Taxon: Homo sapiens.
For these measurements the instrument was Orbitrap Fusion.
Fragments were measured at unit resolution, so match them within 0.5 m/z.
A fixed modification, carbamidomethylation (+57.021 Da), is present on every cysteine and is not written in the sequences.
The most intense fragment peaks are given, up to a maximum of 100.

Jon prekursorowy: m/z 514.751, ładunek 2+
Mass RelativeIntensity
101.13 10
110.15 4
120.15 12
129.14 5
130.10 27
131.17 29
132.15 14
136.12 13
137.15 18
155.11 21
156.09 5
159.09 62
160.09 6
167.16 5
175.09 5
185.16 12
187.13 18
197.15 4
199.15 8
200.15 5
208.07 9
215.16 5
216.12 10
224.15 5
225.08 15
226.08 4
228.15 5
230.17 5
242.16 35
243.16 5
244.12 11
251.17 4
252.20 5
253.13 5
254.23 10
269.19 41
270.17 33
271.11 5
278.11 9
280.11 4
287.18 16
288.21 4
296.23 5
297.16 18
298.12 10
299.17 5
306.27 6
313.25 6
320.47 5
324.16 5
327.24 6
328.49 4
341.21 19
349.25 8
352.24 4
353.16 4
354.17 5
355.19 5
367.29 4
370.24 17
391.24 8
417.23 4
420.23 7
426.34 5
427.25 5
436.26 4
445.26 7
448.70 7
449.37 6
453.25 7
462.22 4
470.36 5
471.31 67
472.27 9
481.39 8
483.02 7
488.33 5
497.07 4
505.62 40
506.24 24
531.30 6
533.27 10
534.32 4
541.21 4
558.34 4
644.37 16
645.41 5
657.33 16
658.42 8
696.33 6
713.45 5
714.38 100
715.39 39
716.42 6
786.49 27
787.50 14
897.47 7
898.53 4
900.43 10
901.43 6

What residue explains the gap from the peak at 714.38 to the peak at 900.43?
The gap equals 186.05 and corresponds to tryptophan (W), which has a residue mass of 186.08.

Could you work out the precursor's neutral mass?
Result 1027.487 Da; calc: (m/z − 1.00728) × 2.

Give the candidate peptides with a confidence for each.
QWGWTQGR(+10) (very high, 99%)

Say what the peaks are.
714.38 is y6, 471.31 is y4, 159.09 is imm(W), 505.62 is precursor-H2O++, 715.39 is y6 13C, 242.16 is y2, 297.16 is b2-H2O, 370.24 is y3, 287.18 is a2, 657.33 is y5, 225.08 is y2-NH3, 185.16 is y1, 101.13 is a1, 900.43 is y7, 472.27 is y4 13C, 658.42 is y5 13C, 453.25 is y4-H2O, 696.33 is y6-H2O, 901.43 is y7 13C, 354.17 is b3-H2O, 167.16 is y1-H2O, 224.15 is y2-H2O, 541.21 is b4-NH3, 353.16 is y3-NH3, 558.34 is b4, 352.24 is y3-H2O

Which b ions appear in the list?
b4.